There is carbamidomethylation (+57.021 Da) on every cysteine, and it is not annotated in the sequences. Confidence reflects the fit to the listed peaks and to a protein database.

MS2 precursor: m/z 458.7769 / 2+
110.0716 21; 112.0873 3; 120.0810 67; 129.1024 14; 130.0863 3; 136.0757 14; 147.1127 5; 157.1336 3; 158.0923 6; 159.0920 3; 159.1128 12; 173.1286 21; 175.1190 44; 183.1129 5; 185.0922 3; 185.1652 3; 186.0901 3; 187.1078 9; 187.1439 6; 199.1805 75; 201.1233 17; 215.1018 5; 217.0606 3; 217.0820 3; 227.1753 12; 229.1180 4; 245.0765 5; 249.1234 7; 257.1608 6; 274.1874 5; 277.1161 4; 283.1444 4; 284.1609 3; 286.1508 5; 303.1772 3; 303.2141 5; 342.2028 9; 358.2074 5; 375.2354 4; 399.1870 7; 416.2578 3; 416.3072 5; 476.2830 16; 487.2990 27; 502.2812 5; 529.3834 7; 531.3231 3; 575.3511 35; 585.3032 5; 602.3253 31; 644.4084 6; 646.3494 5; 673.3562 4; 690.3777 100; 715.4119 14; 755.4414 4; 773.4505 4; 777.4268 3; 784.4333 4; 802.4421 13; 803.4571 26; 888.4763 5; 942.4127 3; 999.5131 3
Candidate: IIDVTTVR (99%)
Modifications: none | Chemical formula: C40H73N11O13 | Monoisotopic mass: 915.5389 Da | Mass error: +0.3 ppm | Explained intensity: 54% | Backbone bonds with an ion: 7 of 7 | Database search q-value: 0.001
What each peak is: 175.1190 = y1 +R, 274.1874 = y2 +V, 375.2354 = y3 +T, 476.2830 = y4 +T, 575.3511 = y5 +V, 690.3777 = y6 +D, 803.4571 = y7 +I, 227.1753 = b2 +II, 342.2028 = b3 +D, 158.0923 = y1-NH3, 257.1608 = y2-NH3, 358.2074 = y3-NH3, 673.3562 = y6-NH3, 199.1805 = a2, 173.1286 = int(VT-CO), 183.1129 = int(VT-H2O), 187.1078 = int(DV-CO), 201.1233 = int(VT), 215.1018 = int(DV), 229.1180 = int(ID), 112.0873 = Imm-R-NH3

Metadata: Species listed for the study: Spodoptera frugiperda and Trichoplusia ni. The sample: strain: Sf21; material: cells; extract: tryptic peptides, high pH reversed-phase prefractionated; method: MaxQuant Andromeda peak list, HCD FTMS. Digested with trypsin. Fragment peaks have been charge-reduced to 1+ wherever their charge could be determined.